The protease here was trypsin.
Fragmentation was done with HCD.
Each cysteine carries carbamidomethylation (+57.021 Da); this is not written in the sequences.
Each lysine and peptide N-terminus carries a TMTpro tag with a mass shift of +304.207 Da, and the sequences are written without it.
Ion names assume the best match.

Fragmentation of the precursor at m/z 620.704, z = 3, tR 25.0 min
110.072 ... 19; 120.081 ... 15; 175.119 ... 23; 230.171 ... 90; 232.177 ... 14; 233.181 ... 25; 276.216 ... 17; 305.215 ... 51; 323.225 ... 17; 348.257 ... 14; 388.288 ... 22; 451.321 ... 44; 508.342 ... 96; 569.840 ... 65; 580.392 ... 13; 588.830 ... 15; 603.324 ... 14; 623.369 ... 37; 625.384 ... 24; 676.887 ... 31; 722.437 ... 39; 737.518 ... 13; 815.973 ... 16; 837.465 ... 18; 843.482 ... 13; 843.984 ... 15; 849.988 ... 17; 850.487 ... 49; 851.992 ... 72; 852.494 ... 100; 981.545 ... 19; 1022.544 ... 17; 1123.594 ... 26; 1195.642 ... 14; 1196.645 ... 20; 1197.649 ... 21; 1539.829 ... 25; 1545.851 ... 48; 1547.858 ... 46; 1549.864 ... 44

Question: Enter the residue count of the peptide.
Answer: Length: 9 residues.

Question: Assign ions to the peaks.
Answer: [(305.215, "cleaved tag"), (451.321, "y(1)"), (508.342, "y(2)"), (569.840, "b(5)++"), (623.369, "y(3)"), (676.887, "b(7)++"), (722.437, "y(4)"), (737.518, "b(1)"), (837.465, "y(5)"), (1022.544, "y(7)"), (1123.594, "y(8)")]

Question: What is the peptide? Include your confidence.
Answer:
#1 KTGQDVDGK (99%)

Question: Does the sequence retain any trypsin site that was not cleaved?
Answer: n = 1; after K1.